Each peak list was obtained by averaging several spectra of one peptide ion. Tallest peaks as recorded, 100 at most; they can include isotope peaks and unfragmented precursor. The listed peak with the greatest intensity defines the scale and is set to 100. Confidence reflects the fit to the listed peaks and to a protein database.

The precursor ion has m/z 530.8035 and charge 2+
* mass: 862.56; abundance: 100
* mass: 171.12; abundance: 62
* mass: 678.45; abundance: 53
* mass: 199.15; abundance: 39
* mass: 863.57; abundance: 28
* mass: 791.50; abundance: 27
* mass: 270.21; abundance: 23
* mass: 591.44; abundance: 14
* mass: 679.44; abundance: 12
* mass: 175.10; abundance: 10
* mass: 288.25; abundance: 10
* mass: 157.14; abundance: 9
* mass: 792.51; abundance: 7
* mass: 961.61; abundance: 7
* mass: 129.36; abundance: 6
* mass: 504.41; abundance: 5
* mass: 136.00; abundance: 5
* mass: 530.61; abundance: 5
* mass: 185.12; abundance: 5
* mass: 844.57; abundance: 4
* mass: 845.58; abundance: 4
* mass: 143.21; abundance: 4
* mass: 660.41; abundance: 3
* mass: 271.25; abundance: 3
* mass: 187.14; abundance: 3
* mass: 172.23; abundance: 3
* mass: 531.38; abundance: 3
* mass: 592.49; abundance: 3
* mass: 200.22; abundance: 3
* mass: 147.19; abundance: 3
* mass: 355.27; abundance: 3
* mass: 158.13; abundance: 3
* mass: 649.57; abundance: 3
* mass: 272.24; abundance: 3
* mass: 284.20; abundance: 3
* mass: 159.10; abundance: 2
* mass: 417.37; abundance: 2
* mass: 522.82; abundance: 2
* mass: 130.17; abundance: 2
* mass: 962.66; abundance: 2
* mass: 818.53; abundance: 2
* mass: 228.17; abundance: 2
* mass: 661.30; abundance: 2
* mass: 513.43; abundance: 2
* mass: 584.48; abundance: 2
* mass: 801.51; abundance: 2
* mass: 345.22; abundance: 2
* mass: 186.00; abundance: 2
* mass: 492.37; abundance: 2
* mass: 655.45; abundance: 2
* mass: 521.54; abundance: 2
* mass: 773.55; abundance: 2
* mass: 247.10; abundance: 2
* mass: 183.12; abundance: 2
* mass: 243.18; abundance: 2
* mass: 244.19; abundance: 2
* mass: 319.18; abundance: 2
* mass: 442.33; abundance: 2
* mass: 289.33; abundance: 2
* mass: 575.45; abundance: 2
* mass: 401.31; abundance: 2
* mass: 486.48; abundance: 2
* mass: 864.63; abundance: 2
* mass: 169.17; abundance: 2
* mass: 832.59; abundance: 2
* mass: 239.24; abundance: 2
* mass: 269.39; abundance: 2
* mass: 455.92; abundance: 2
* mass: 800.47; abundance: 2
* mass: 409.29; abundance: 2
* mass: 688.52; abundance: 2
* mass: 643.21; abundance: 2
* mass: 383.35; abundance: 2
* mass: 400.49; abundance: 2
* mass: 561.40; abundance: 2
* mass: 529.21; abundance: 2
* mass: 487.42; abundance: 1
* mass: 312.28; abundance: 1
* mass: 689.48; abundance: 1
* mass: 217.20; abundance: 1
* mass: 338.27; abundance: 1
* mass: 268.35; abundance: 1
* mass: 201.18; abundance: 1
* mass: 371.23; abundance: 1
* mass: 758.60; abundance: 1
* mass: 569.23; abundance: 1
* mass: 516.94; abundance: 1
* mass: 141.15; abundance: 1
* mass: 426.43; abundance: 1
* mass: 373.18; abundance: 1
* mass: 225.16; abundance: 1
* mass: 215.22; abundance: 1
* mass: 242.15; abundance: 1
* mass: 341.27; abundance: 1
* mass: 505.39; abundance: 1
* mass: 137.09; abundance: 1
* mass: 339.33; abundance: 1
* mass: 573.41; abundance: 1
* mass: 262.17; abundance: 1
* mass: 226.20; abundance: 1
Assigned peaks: {"157.14": "y1-H2O", "171.12": "a2", "175.10": "y1", "199.15": "b2", "270.21": "b3", "288.25": "y2", "355.27": "a4", "417.37": "y3", "504.41": "y4", "505.39": "y4 iso1", "591.44": "y5", "592.49": "y5 iso1", "660.41": "y6-H2O", "678.45": "y6", "679.44": "y6 iso1", "791.50": "y7", "792.51": "y7 iso1", "844.57": "y8-H2O", "862.56": "y8", "863.57": "y8 iso1", "961.61": "y9", "962.66": "y9 iso1"}
Best candidate: VVALSSSELR
Match confidence: 0.99
PTMs: none; Elemental formula: C45H81N13O16; Calculated mass: 1059.5924 Da; Bond coverage: 9 of 9; Residues whose order the peaks leave open: none

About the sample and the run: The origin of the sample is Zea mays. How were the ions fragmented? By HCD. The fragment scans are low resolution (about ±0.5 m/z).